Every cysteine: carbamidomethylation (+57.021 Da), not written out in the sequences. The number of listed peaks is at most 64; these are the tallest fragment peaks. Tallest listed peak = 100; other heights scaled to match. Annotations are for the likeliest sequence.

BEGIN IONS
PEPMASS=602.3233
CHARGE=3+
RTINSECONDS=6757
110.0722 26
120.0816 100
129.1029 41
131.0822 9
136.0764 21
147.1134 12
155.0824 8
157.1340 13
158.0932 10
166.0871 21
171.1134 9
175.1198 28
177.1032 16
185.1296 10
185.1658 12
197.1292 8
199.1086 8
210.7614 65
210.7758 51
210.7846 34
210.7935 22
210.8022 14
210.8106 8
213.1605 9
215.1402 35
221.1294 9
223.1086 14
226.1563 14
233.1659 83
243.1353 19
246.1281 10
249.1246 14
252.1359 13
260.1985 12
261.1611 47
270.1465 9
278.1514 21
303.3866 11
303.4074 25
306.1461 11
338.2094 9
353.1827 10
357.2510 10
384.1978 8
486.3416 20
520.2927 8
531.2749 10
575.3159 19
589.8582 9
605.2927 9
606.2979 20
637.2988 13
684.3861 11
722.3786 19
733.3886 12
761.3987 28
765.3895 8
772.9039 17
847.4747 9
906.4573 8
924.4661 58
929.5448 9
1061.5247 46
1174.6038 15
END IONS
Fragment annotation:
  175.1198 y_1
  486.3416 y_4
  761.3987 y_6
  924.4661 y_7
  1061.5247 y_8
  1174.6038 y_9
  722.3786 y_12(2+)
  772.9039 y_13(2+)
  261.1611 b_2
  158.0932 y_1-17
  906.4573 y_7-18
  233.1659 a_2
  157.1340 int. AL-28
  171.1134 int. TP-28
  185.1296 int. AL
  185.1658 int. VI-28
  199.1086 int. TP
  213.1605 int. VI
  221.1294 int. FT-28
  249.1246 int. FT
  252.1359 int. PTA-18
  270.1465 int. PTA
  520.2927 int. PTALH
  110.0722 imm(H)
  120.0816 imm(F)
  136.0764 imm(Y)
Top candidate: IFTPTALHYCDVVIR (99%)
Molecular formula: C83H129N21O22S | Precursor error: +7.7 ppm | Intensity explained: 50% | Cleavages seen: 8 of 14 | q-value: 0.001 | Observed mass: 1803.948 Da | Specificity: one end was not made by the enzyme

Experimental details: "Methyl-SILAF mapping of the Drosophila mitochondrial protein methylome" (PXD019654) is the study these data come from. Species: Drosophila melanogaster. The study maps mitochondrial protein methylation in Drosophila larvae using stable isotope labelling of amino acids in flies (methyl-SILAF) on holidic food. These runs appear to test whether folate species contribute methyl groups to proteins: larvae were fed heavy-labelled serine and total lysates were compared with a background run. Enzyme: trypsin. Peptides were fragmented with HCD.